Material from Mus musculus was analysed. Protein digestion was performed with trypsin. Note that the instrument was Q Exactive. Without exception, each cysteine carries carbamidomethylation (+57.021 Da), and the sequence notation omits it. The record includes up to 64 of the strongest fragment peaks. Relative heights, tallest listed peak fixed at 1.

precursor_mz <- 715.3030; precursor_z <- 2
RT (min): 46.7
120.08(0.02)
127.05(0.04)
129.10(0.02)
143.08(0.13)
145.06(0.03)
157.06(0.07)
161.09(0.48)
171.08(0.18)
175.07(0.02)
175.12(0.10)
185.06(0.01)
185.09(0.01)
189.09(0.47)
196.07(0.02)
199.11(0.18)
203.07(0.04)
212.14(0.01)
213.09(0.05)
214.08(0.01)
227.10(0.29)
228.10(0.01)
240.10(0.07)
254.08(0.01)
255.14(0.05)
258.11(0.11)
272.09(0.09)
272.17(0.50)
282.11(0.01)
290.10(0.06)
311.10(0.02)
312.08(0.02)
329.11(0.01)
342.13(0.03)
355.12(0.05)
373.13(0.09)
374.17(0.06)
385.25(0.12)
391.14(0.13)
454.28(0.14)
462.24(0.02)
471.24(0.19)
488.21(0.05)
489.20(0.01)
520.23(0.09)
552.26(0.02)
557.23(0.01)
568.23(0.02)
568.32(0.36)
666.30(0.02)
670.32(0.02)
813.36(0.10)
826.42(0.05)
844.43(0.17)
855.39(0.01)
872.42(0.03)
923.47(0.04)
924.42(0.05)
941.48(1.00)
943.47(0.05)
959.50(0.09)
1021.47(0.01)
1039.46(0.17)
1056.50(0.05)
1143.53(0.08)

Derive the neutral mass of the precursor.
M = (m/z − 1.00728) × 2 = 1428.591 Da.

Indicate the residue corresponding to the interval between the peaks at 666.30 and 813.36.
They sit 147.06 apart, and that matches phenylalanine (F) (residue mass 147.07).

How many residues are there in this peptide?
Peptide length = 12 residues.

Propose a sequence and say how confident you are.
- TSSDPEFNS[Phospho]LPR [0.99]

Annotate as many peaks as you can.
y1 175.12 | y2 272.17 | y3 385.25 | y4 552.26 | y5 666.30 | y6 813.36 | y8 1039.46 | y8^2 520.23 | b2 189.09 | b4 391.14 | y2-NH3 255.14 | y4-H3PO4 454.28 | y5-H3PO4 568.32 | y7-H3PO4 844.43 | y8-H3PO4 941.48 | y8-H3PO4^2 471.24 | y9-H3PO4 1056.50 | y10-H3PO4 1143.53 | b2-H2O 171.08 | b3-H2O 258.11 | b4-H2O 373.13 | a2 161.09 | SS-H2O internal 157.06 | SS internal 175.07 | SD-H2O internal 185.06 | DP-CO internal 185.09 | PE-CO internal 199.11 | SD internal 203.07 | DP internal 213.09 | PE internal 227.10 | SSD-H2O internal 272.09 | SSD internal 290.10 | DPE internal 342.13 | PEF internal 374.17 | immonium F 120.08

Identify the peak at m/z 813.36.
m/z 813.36 is due to y6, that is, the last 6 residues (FNSLPR), charge 1+.

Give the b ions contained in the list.
b2 and b4.